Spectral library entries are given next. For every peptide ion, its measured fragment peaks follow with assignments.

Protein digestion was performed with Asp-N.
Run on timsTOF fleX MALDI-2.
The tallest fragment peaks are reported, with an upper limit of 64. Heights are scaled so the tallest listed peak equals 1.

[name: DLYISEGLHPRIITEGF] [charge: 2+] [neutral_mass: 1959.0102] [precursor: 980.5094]
Ion m/z	Rel. Int.	Annotation
229.114	0.038
237.135	0.121
249.167	0.038
273.137	0.043
274.108	0.047
290.165	0.095
297.181	0.038
301.183	0.043
304.134	0.052
346.177	0.059
350.233	0.109
351.225	0.054
392.186	0.097	b3
393.262	0.047
435.313	0.040
484.204	0.043
493.224	0.047
524.247	0.087
534.284	0.066
537.292	0.066
561.325	0.045
572.370	0.061
592.315	0.054
600.307	0.043
624.373	0.047
627.379	0.087
646.423	0.045
683.427	0.050
685.868	0.050
690.887	0.069
710.407	0.080
712.422	0.043
728.392	0.047	y13^2+
736.385	0.047
754.414	0.085	b13^2+
759.498	0.071
760.351	0.040	b7-H2O
777.302	0.057
785.438	0.043
787.465	0.057
795.935	0.059	b14-H2O^2+
805.446	0.059
863.492	0.043
866.968	0.045
869.466	0.043	b15^2+
874.452	0.061
896.469	0.040
905.493	0.078
916.543	0.052
932.527	0.078	y8
933.524	0.106
940.938	0.057
977.578	0.050
1028.491	0.066	b9
1069.577	0.116	y9
1070.566	0.064
1088.649	0.057
1143.615	0.040
1239.672	0.043	y11
1241.696	0.043
1368.733	0.090	y12
1393.731	0.043
1455.754	0.210	y13
1961.018	1.000
Chance of being right: 0.99